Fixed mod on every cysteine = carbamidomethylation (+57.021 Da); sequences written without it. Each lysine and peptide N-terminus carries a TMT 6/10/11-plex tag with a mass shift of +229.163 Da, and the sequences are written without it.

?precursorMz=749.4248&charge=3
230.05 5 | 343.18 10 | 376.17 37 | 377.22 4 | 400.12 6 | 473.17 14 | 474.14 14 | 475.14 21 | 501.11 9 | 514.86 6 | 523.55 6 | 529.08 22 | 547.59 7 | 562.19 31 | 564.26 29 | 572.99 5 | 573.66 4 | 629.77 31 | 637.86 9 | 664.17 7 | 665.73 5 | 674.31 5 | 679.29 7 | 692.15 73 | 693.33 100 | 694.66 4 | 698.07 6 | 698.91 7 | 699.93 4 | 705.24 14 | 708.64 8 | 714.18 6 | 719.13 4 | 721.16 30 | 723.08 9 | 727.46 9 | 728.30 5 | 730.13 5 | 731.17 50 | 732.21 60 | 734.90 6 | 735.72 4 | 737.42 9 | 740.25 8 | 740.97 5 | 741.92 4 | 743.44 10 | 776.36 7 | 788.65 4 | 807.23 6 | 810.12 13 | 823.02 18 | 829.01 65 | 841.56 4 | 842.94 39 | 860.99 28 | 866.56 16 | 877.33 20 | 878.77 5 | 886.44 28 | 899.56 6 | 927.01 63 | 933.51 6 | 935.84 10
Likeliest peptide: VGHLTLEDYQIWSVK (99%)
Mods: only the fixed ones; Elemental formula: C99[13C]8H166N22[15N]2O28; Theoretical neutral mass: 2245.2512 Da; Explained intensity: 38%; Cleavages seen: 7 of 14; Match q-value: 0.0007; Order not fixed by the main ion series: V1-T5, E7-Y9, I11-W12
Labelled peaks: 376.17 = y1; 475.14 = y2; 562.19 = y3; 698.91 = y9 2+; 737.42 = b5; 629.77 = b9 2+; 693.33 = b10 2+; 842.94 = b12 2+; 886.44 = b13 2+; 935.84 = b14 2+; 877.33 = b13-H2O 2+; 927.01 = b14-H2O 2+; 743.44 = precursor-H2O 3+; 377.22 = y1 iso1

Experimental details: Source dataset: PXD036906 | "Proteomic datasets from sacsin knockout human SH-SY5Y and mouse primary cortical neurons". Sample organism: Mus musculus. Cleavage enzyme: trypsin. Spectra were acquired by CID fragmentation. The fragment scans are low resolution (about ±0.5 m/z).